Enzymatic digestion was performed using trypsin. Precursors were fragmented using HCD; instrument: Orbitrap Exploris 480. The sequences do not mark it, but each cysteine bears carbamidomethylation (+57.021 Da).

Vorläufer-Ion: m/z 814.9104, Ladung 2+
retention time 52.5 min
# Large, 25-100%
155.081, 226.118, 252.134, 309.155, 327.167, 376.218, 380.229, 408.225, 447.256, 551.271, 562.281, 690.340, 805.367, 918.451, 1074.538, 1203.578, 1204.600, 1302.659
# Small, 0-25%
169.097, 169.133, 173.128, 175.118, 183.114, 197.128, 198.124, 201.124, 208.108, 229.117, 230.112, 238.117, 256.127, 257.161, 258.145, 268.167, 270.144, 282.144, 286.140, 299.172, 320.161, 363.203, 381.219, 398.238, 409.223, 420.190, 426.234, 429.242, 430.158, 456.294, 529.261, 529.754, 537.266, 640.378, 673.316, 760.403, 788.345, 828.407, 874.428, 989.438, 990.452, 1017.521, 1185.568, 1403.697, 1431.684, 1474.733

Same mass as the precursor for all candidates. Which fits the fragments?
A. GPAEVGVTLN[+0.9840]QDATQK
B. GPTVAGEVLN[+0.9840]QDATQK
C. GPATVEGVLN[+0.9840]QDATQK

C fits best. Ion matches (b and y): 10 for A, 12 for B and 16 for C.

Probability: 98%
Peak identities:
155.08,b2+
169.10,int PA
173.13,int TV-CO
183.11,int TV-H2O
198.12,a3+
201.12,int TV
208.11,b3-H2O+
226.12,b3+
229.12,int VE
230.11,int TQ
252.13,int PAT-H2O
257.16,y2-H2O+
258.15,y2-NH3+
270.14,int PAT
286.14,int VEG
299.17,a4+
309.16,b4-H2O+
327.17,b4+
376.22,y3+
398.24,a5+
408.23,b5-H2O+
426.23,b5+
429.24,y4-H2O+
430.16,int N[+0.9840]QDA
447.26,y4+
529.26,y10-NH3++
537.27,b6-H2O+
562.28,y5+
673.32,y6-NH3+
690.34,y6+
788.35,y7-NH3+
805.37,y7+
918.45,y8+
1017.52,y9+
1074.54,y10+
1185.57,y11-H2O+
1203.58,y11+
1302.66,y12+
1403.70,y13+
1474.73,y14+